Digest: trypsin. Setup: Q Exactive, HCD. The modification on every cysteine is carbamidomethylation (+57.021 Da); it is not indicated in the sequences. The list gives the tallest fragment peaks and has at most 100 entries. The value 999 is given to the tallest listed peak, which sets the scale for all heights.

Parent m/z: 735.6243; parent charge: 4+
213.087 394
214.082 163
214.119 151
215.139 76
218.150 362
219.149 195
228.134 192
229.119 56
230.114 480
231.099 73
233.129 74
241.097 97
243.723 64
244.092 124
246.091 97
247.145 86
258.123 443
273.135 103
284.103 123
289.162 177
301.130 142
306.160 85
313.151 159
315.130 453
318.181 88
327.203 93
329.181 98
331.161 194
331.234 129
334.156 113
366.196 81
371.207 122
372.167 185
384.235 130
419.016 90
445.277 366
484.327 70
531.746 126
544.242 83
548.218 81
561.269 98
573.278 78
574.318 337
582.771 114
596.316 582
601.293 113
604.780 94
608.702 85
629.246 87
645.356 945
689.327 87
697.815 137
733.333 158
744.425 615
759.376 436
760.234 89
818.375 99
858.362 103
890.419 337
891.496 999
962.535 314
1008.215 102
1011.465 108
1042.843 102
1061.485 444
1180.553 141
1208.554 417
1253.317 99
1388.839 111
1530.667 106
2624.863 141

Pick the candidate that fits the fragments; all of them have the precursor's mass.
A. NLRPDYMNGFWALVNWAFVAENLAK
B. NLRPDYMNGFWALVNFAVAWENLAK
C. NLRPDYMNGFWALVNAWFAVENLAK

It's A: NLRPDYMNGFWALVNWAFVAENLAK. Matches among the b and y ions: 18 for A, 14 for B and 16 for C.

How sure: very strong, 99%
What each peak is: y(2) at 218.150; y(3) at 331.234; y(4) at 445.277; y(5) at 574.318; y(6) at 645.356; y(7) at 744.425; y(8) at 891.496; y(9) at 962.535; b(2) at 228.134; b(3) at 384.235; b(5) at 596.316; b(6) at 759.376; b(7) at 890.419; b(9) at 1061.485; b(10) at 1208.554; b(10)++ at 604.780; b(11)++ at 697.815; b(12)++ at 733.333; a(10) at 1180.553; PD internal at 213.087; VN internal at 214.119; FV-CO internal at 219.149; EN internal at 244.092; MN internal at 246.091; FV internal at 247.145; WA internal at 258.123; NW-CO internal at 273.135; NW internal at 301.130; FW-CO internal at 306.160; AEN internal at 315.130; AFV internal at 318.181; LVN internal at 327.203; FW internal at 334.156; WAL internal at 371.207; NWA internal at 372.167